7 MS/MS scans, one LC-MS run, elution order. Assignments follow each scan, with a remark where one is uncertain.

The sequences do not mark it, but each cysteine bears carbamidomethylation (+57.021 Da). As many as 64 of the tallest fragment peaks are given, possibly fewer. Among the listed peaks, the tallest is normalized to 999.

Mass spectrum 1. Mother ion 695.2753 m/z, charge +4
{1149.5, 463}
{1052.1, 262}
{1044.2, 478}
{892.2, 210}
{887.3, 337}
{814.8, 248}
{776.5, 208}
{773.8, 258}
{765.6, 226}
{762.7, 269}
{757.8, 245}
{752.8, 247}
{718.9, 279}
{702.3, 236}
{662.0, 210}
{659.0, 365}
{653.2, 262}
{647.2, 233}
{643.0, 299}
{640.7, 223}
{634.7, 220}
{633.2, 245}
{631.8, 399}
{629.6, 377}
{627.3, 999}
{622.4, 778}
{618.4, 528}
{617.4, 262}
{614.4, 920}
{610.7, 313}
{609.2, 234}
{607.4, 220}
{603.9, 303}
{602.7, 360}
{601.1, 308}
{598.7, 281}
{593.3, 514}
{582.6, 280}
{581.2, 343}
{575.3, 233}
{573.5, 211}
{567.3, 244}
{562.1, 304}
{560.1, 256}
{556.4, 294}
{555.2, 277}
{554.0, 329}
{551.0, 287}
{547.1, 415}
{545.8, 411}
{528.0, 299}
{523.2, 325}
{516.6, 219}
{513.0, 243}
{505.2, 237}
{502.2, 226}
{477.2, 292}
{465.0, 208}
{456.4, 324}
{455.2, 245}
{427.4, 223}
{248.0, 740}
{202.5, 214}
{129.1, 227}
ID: SCSCPTGCNSDDKCPCGNKSEETK
Estimated confidence: probable, 90%
Precursor mass error: +9.5 ppm; Share of listed intensity explained: 11%; Bond coverage: 2 of 23; Protein's organism: Saccharomyces cerevisiae; Neutral mass: 2777.072 Da; Order not shown by the fragments: S1-C14, P15-K19, S20-K24
Peak identities: 129.1 -> y_1-H2O, 248.0 -> y_2 or b_2, 575.3 -> y_10++ or y_5-H2O, 593.3 -> y_5, 1149.5 -> y_10

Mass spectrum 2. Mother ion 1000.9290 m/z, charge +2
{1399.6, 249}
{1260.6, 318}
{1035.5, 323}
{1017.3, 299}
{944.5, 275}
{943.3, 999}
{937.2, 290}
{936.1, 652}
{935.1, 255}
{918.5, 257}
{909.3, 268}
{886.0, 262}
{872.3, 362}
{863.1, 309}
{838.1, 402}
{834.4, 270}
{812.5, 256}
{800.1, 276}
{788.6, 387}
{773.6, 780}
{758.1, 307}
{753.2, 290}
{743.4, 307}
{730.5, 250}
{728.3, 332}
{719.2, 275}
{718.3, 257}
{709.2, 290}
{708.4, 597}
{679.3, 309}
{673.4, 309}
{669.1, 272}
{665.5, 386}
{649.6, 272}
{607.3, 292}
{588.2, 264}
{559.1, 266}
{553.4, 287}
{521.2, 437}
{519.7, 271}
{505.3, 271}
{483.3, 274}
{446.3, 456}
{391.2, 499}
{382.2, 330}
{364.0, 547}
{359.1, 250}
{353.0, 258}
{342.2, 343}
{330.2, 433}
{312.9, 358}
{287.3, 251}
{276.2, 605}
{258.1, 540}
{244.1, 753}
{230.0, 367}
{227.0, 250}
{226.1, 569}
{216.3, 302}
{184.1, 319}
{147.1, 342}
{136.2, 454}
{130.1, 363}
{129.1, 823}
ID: DQDQSS[Phospho]PKVEVTSEDEK
Estimated confidence: likely, 80%
Could also be: DQDQS[Phospho]SPKVEVTSEDEK (unlikely, 15%)
Protein's organism: Saccharomyces cerevisiae; Neutral mass: 1999.843 Da
Peak identities for the leading candidate: 129.1 -> y_1-H2O, 147.1 -> y_1, 216.3 -> a_2, 226.1 -> b_2-H2O, 244.1 -> b_2, 276.2 -> y_2, 342.2 -> b_3-NH3, 359.1 -> b_3, 391.2 -> y_3, 607.3 -> y_5, 665.5 -> y_12-H3PO4++, 708.4 -> y_6, 709.2 -> y_6 isotope, 758.1 -> y_13++, 918.5 -> y_8-H2O, 1035.5 -> y_9, 1260.6 -> y_11

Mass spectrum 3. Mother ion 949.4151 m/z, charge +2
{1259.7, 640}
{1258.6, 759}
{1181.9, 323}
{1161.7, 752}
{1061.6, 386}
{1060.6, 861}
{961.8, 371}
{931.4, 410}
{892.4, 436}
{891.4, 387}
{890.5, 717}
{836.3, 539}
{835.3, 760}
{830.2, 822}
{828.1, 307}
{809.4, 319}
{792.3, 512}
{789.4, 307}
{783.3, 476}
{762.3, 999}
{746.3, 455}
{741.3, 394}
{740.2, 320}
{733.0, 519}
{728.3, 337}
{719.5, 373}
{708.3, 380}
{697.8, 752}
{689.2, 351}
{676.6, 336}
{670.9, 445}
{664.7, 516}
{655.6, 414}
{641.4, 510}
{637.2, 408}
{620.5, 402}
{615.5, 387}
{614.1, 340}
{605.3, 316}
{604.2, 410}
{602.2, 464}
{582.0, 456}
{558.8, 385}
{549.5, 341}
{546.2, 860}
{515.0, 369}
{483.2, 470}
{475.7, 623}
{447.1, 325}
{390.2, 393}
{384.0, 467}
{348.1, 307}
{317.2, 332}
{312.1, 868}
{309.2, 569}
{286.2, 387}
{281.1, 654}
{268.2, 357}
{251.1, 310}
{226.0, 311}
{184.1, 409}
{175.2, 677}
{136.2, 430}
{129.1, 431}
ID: ESQGAS[Phospho]PTLGQSEAYHR
Estimated confidence: probable, 95%
Precursor mass error: +8.1 ppm; Share of listed intensity explained: 28%; Bond coverage: 8 of 16; Protein's organism: Saccharomyces cerevisiae; Neutral mass: 1896.816 Da; Order not shown by the fragments: E1-S6, L9-G10, S12-E13, A14-Y15
Peak identities: 136.2 -> immonium Y, 175.2 -> y_1, 312.1 -> y_2, 317.2 -> a_3, 546.2 -> y_4, 762.3 -> y_6, 890.5 -> y_7, 891.4 -> y_7 isotope, 1060.6 -> y_9, 1061.6 -> y_9 isotope, 1161.7 -> y_10, 1258.6 -> y_11, 1259.7 -> y_11 isotope

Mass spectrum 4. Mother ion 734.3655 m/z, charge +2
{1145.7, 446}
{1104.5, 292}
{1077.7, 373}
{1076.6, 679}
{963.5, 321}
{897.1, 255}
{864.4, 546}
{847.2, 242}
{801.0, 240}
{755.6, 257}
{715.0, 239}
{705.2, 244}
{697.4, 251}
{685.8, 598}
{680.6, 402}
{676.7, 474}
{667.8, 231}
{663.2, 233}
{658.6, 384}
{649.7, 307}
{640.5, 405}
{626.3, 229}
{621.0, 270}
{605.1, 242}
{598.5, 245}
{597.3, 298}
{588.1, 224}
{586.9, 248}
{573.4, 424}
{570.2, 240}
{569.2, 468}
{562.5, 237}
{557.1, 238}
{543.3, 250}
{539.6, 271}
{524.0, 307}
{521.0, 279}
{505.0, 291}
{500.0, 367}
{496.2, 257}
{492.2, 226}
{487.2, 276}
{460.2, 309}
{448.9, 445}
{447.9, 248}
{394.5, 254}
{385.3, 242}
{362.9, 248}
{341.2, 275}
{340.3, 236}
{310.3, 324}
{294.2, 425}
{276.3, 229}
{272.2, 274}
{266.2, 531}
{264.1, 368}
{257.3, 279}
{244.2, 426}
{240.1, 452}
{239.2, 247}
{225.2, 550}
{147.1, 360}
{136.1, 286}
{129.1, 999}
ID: SHS[Phospho]LVSHAPSIPR
Estimated confidence: confident, 99%
Precursor mass error: +9.1 ppm; Share of listed intensity explained: 30%; Bond coverage: 8 of 12; Protein's organism: Saccharomyces cerevisiae; Neutral mass: 1466.716 Da; Order not shown by the fragments: S1-H2, S6-H7, P9-S10, P12-R13
Peak identities: 225.2 -> b_2, 272.2 -> y_2, 294.2 -> b_3-H3PO4, 385.3 -> y_3, 487.2 -> b_4-H2O, 505.0 -> b_4, 569.2 -> y_5, 573.4 -> y_11-H3PO4++, 640.5 -> y_6, 685.8 -> parent-H3PO4++, 864.4 -> y_8, 963.5 -> y_9, 1076.6 -> y_10, 1077.7 -> y_10 isotope, 1145.7 -> y_11-H3PO4

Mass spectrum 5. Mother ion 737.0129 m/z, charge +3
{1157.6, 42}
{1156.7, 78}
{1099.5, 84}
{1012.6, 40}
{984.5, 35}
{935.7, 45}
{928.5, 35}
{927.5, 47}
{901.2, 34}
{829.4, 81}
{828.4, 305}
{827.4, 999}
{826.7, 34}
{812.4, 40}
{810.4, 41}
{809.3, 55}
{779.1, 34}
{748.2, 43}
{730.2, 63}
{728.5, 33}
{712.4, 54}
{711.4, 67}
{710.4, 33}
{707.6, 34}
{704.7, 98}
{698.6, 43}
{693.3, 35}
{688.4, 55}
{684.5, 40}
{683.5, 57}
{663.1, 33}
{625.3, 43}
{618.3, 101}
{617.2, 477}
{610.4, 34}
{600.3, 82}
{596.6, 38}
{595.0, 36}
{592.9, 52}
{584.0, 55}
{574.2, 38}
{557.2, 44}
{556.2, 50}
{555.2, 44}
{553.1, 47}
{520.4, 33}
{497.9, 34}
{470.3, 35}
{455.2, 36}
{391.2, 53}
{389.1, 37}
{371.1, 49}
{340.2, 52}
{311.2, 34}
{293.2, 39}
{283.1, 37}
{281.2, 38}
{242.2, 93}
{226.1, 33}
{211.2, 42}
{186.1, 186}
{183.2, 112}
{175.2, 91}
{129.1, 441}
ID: KLS[Phospho]EDGVTDGDGKPIPESER
Estimated confidence: probable, 95%
Precursor mass error: +10.0 ppm; Share of listed intensity explained: 53%; Bond coverage: 8 of 19; Protein's organism: Saccharomyces cerevisiae; Neutral mass: 2208.017 Da; Order not shown by the fragments: K1-L2, S3-V7, T8-D9, G10-D11, G12-K13, P14-I15, P16-E17, S18-E19
Peak identities: 175.2 -> y_1, 242.2 -> b_2, 311.2 -> b_3-H3PO4, 391.2 -> y_3, 592.9 -> y_11++, 600.3 -> y_5-NH3, 617.2 -> y_5, 618.3 -> y_5 isotope, 693.3 -> b_6-NH3, 704.7 -> parent-H3PO4+++, 711.4 -> b_7-H3PO4, 748.2 -> b_15-H3PO4++, 809.3 -> b_7, 812.4 -> b_8-H3PO4, 827.4 -> y_7, 828.4 -> y_7 isotope, 927.5 -> b_9-H3PO4, 928.5 -> b_9-H3PO4 isotope, 1012.6 -> y_9, 1099.5 -> b_11-H3PO4

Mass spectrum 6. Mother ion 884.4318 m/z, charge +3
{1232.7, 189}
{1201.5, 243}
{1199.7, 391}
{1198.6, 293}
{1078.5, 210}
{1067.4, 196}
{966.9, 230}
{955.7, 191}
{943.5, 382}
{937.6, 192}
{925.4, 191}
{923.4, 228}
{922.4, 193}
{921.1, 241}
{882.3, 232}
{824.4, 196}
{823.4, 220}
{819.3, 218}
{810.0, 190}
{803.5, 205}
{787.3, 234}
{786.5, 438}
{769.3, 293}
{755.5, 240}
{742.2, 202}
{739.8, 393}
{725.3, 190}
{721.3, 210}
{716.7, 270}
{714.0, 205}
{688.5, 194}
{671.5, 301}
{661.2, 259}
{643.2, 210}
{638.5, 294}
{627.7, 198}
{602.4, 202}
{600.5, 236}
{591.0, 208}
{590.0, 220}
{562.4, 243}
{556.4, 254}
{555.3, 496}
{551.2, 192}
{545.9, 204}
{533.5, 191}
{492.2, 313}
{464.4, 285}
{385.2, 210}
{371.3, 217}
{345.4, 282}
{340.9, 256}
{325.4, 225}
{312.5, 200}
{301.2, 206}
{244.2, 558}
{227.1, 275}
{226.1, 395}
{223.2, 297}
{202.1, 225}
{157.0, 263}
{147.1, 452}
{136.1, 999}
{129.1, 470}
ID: KQQPTGDSTPSGTATNSAVST[Phospho]PLTPK
Estimated confidence: probable, 90%
Could also be: KQQPTGDSTPSGTATNSAVS[Phospho]TPLTPK (unlikely, 10%)
Precursor mass error: +9.4 ppm; Share of listed intensity explained: 27%; Bond coverage: 10 of 25; Protein's organism: Saccharomyces cerevisiae; Neutral mass: 2650.274 Da; Order not shown by the fragments: K1-Q3, P4-D7, S8-T9, P10-T13, A14-N16, S17-V19, S20-T21, P22-L23
Peak identities for the leading candidate: 129.1 -> y_1-H2O or b_2++, 147.1 -> y_1, 226.1 -> y_2-H2O, 244.2 -> y_2, 345.4 -> y_3, 385.2 -> b_3, 555.3 -> y_5, 643.2 -> b_13++, 714.0 -> y_15-H3PO4++, 755.5 -> b_7, 786.5 -> b_16++, 823.4 -> y_7, 925.4 -> b_9-H2O, 943.5 -> b_9

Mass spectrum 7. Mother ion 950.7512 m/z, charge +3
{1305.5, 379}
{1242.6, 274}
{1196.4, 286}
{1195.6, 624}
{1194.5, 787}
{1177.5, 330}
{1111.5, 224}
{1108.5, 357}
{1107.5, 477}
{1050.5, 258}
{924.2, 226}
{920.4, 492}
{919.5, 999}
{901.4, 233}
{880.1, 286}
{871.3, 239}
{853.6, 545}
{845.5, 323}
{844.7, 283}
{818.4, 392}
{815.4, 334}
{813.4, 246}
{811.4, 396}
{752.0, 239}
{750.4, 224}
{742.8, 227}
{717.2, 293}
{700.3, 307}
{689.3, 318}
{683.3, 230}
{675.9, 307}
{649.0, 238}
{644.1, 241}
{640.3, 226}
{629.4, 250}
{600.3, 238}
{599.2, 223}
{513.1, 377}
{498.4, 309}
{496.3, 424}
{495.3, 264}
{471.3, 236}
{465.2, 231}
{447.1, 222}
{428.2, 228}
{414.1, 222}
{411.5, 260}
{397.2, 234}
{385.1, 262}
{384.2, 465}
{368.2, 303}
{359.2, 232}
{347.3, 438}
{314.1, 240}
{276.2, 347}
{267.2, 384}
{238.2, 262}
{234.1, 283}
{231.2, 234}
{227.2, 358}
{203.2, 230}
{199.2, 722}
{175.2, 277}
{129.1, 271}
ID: IIDESAADNSEPTGQQSGMTEY[Phospho]VATR
Estimated confidence: confident, 99%
Precursor mass error: +8.9 ppm; Share of listed intensity explained: 46%; Bond coverage: 16 of 25; Protein's organism: Saccharomyces cerevisiae; Neutral mass: 2849.232 Da; Order not shown by the fragments: D3-E4, S5-A6, N9-E11, T13-Q16, Y22-V23
Peak identities: 175.2 -> y_1, 199.2 -> a_2, 227.2 -> b_2, 276.2 -> y_2, 347.3 -> y_3, 428.2 -> y_4-H2O, 471.3 -> b_4, 629.4 -> b_6, 689.3 -> y_5, 700.3 -> b_7, 815.4 -> b_8, 818.4 -> y_6, 853.6 -> y_15++, 919.5 -> y_7, 920.4 -> y_7 isotope, 1050.5 -> y_8, 1107.5 -> y_9, 1108.5 -> y_9 isotope, 1111.5 -> y_20++, 1177.5 -> y_10-NH3, 1194.5 -> y_10, 1195.6 -> y_10 isotope, 1242.6 -> b_12

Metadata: Sample origin: Saccharomyces cerevisiae. The study examines how the TORC1 regulators Ait1, Gcn2 and SEAC/GATOR tune TORC1 signalling in budding yeast as cells shift from glutamine to proline medium and then to complete nitrogen starvation. Phosphoproteomics, with total protein measured from the enrichment flow-through, is compared across mutant strains and nitrogen conditions. Proteins reduced/alkylated (TCEP, iodoacetamide), digested with LysC then trypsin, C18 desalted, phosphopeptides enriched with Ti(IV)-IMAC (flow-through kept for total protein); label-free LC-MS/MS on Orbitrap Fusion Lumos. Digestion: trypsin. For these measurements the instrument was Orbitrap Fusion Lumos. The fragment scans are low resolution (about ±0.5 m/z).